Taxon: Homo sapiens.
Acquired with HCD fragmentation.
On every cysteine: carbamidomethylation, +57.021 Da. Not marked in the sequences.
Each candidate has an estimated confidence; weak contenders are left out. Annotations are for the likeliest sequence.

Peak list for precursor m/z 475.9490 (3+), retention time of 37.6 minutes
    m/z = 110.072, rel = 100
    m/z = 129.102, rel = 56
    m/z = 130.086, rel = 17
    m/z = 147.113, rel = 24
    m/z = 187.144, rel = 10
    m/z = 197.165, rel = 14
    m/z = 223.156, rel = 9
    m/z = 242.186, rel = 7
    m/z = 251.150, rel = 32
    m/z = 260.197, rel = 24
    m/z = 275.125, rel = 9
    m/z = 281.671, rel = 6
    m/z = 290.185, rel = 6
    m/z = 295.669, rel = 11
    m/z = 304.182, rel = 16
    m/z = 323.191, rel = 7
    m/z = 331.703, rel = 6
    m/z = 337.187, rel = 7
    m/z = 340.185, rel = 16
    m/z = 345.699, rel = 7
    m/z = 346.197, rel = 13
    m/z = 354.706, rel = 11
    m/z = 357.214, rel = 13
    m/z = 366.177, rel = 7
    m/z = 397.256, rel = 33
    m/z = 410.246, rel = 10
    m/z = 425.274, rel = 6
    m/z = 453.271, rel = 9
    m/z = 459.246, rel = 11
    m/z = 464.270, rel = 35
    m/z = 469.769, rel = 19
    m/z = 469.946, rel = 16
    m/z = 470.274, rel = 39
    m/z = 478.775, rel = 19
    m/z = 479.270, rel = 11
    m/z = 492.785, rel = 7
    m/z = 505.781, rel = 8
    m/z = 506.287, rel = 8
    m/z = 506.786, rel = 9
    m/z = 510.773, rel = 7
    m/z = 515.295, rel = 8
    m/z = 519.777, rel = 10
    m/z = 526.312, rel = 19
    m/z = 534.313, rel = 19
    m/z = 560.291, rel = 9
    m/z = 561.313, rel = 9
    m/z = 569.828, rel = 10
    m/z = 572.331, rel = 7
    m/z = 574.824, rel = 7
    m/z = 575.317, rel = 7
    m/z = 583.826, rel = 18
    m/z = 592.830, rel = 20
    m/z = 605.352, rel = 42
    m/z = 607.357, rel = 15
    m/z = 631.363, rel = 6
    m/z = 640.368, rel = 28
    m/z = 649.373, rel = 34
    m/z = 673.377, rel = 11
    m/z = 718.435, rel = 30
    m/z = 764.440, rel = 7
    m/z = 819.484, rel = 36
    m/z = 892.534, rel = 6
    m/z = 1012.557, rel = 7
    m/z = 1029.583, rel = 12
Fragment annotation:
* 147.113 = y1 +K
* 260.197 = y2 +L
* 397.256 = y3 +H
* 534.313 = y4 +H
* 605.352 = y5 +A
* 718.435 = y6 +L
* 819.484 = y7 +T
* 410.246 = y7++
* 478.775 = y8++ +H
* 592.830 = y10++ +DI
* 649.373 = y11++ +L
* 242.186 = b2 +KL
* 357.214 = b3 +D
* 607.357 = b5 +IH
* 304.182 = b5++
* 354.706 = b6++ +T
* 1029.583 = b9 +LAH
* 515.295 = b9++
* 583.826 = b10++ +H
* 640.368 = b11++ +L
* 129.102 = y1-H2O
* 130.086 = y1-NH3
* 469.769 = y8-H2O++
* 526.312 = y9-H2O++
* 340.185 = b3-NH3
* 453.271 = b4-NH3
* 295.669 = b5-NH3++
* 345.699 = b6-H2O++
* 1012.557 = b9-NH3
* 506.287 = b9-H2O++
* 506.786 = b9-NH3++
* 574.824 = b10-H2O++
* 575.317 = b10-NH3++
* 631.363 = b11-H2O++
* 469.946 = parent-H2O+++
* 470.274 = parent-NH3+++
* 223.156 = internal IH-CO
* 251.150 = internal IH
* 275.125 = internal HH
* 366.177 = internal DIH
* 459.246 = internal LAHH
* 110.072 = imm. H
Rank 1: KLDIHTLAHHLK, probability 0.99
Chemical formula: C65H108N20O16
Calculated mass: 1424.8252 Da
Intensity explained: 80%
Bond coverage: 11 of 11
Source protein: GTPase-activating protein and VPS9 domain-containing protein 1 (GAPVD1, Q14C86)
Organism: Homo sapiens
Measured neutral mass: 1424.825 Da